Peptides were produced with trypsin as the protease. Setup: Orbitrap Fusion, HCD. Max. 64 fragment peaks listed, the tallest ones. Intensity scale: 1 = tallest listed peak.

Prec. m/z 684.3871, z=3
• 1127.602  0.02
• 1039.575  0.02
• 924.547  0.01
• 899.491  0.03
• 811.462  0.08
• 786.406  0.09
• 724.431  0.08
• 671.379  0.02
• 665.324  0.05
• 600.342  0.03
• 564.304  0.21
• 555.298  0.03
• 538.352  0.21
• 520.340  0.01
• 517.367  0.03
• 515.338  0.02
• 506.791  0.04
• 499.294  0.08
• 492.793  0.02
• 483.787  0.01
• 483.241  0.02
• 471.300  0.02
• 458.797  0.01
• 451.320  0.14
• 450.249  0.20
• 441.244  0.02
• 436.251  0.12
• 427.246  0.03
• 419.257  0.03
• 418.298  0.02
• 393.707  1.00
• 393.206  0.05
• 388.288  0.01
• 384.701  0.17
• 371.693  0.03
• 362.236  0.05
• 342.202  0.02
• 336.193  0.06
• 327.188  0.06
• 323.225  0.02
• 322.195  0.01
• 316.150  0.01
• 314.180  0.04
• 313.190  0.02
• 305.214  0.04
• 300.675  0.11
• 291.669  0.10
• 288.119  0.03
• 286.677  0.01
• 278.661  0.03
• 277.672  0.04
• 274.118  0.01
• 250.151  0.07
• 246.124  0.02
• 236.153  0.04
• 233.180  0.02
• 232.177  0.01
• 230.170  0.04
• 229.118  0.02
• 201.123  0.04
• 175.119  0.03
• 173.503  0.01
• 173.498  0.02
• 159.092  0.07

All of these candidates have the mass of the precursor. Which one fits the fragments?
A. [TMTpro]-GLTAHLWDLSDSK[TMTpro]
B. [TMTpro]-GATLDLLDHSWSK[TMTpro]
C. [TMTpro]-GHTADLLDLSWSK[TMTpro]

Answer: C, [TMTpro]-GHTADLLDLSWSK[TMTpro]. b and y ions matched: 5 for A, 5 for B and 20 for C.

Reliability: 0.99
Fragment matches:
- 451.320: y(1)
- 538.352: y(2)
- 724.431: y(3)
- 811.462: y(4)
- 924.547: y(5)
- 1039.575: y(6)
- 362.236: b(1)
- 499.294: b(2)
- 250.151: b(2) 2+
- 600.342: b(3)
- 300.675: b(3) 2+
- 671.379: b(4)
- 336.193: b(4) 2+
- 786.406: b(5)
- 393.707: b(5) 2+
- 899.491: b(6)
- 450.249: b(6) 2+
- 506.791: b(7) 2+
- 1127.602: b(8)
- 564.304: b(8) 2+
- 520.340: y(2)-H2O
- 291.669: b(3)-H2O 2+
- 327.188: b(4)-H2O 2+
- 384.701: b(5)-H2O 2+
- 441.244: b(6)-H2O 2+
- 555.298: b(8)-H2O 2+
- 471.300: a(2)
- 201.123: LS internal
- 229.118: DL internal
- 246.124: SW-CO internal
- 274.118: SW internal
- 288.119: TAD internal
- 316.150: DLS internal
- 342.202: DLL internal
- 159.092: immonium W
- 305.214: intact tag